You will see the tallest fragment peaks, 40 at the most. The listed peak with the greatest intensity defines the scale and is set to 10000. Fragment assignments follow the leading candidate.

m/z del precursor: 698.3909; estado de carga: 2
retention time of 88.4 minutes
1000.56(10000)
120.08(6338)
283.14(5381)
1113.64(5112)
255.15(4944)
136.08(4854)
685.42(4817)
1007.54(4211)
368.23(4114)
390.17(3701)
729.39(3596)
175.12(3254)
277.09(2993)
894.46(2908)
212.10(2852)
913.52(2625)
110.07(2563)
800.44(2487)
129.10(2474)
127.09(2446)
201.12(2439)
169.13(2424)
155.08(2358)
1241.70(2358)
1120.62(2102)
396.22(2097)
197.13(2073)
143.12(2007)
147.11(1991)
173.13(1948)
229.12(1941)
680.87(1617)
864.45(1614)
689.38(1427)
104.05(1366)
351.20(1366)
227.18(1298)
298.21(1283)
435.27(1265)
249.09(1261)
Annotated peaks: 110.07 (immonium H), 120.08 (immonium F), 127.09 (a2), 155.08 (b2), 173.13 (internal IS-CO), 175.12 (y1), 201.12 (internal IS), 212.10 (b3), 227.18 (internal LL), 229.12 (internal LD), 255.15 (a4), 283.14 (b4), 368.23 (a5), 396.22 (b5), 435.27 (y3), 685.42 (y5), 689.38 (parent-H2O++), 800.44 (y6), 913.52 (y7), 1000.56 (y8), 1113.64 (y9), 1241.70 (y11)
Likeliest peptide: GPGAISLDHLLFR
Estimated confidence: near certain
Runners-up: -
Mass error: +0.2 ppm | Measured neutral mass: 1394.767 Da

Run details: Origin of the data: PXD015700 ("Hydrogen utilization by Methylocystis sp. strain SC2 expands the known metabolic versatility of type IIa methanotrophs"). Organism(s): Methylocystis hydrogenophila. Sample conditions: strain: SC2; material: cells. Proteolysis: trypsin. Data acquired on Q Exactive.